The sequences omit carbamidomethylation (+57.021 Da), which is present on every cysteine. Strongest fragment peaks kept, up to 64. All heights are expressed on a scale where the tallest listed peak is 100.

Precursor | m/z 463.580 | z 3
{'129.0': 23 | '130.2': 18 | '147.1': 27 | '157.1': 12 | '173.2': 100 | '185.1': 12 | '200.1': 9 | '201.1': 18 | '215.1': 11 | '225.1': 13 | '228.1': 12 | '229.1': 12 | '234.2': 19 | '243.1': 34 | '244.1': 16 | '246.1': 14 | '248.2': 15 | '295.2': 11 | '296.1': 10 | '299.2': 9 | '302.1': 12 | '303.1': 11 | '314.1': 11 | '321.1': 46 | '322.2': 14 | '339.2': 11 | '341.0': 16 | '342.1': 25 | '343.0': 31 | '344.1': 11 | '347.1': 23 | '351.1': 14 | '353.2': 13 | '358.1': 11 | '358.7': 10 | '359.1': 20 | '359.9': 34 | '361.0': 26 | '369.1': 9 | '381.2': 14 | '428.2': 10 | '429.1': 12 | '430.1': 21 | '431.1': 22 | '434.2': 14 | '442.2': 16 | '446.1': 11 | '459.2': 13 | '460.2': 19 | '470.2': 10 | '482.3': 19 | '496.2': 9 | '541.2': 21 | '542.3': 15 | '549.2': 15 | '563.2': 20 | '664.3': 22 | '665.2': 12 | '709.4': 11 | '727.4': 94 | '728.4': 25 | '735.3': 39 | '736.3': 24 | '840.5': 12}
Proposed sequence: LEVQALADDISSK
Match probability: 99%
PTMs: none
Formula: C59H101N15O23
Calculated monoisotopic mass: 1387.7195 Da
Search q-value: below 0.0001
Source protein: Cytochrome b6 (petB, Q116S5)
Protein positions: 19-31
Organism: Trichodesmium erythraeum
Order taken from the database: L1-E2, V3-Q4
Assignments:
y1	147.1
y2	234.2
y3	321.1
y4	434.2
y5	549.2
y6	664.3
y7	735.3
y9^2	460.2
b2	243.1
b4	470.2
b5	541.2
b2-H2O	225.1
a2	215.1
a3	314.1
a4	442.2
y6 M+1	665.2
y7 M+1	736.3

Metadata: The sample was sourced from Trichodesmium erythraeum IMS101. Experimental condition: strain: IMS101. enzyme=trypsin. Mass spectrometer: Orbitrap Fusion. Fragment masses are of low resolution, good to about 0.5 m/z.